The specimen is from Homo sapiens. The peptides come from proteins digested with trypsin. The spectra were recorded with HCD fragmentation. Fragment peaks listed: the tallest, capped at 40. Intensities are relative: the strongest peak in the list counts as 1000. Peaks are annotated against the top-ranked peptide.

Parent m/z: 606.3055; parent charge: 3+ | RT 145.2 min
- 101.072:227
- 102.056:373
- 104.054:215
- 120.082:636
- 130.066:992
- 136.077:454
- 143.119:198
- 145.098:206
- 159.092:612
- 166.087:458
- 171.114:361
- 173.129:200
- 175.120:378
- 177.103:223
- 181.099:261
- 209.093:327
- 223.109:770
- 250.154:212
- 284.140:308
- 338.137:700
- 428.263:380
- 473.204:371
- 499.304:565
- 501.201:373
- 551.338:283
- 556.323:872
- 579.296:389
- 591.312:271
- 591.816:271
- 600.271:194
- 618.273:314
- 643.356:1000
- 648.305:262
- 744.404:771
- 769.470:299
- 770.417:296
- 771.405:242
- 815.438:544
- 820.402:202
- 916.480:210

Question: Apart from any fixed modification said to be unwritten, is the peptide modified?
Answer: Nope.

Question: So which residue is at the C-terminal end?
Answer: Arginine (R)

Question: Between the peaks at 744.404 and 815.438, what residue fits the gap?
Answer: Spacing 71.034 -> alanine (A), residue mass 71.037.

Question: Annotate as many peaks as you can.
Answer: {"102.056": "a1", "136.077": "immonium Y", "143.119": "internal-GI-CO", "159.092": "immonium W", "171.114": "internal-GI", "175.120": "y1", "209.093": "b2-H2O", "250.154": "y5++", "284.140": "internal-PW", "338.137": "b3-H2O", "499.304": "y5", "501.201": "b4-H2O", "556.323": "y6", "591.312": "y12-H2O++", "591.816": "y12-H2O++ isotope", "600.271": "b5-H2O", "643.356": "y7", "744.404": "y8", "815.438": "y9"}

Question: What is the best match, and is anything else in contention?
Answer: EPEYVPWTATSGPGGIR, 99%

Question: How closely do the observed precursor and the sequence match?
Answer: The theoretical value, m/z 606.3003, yields a relative error of +8.5 ppm.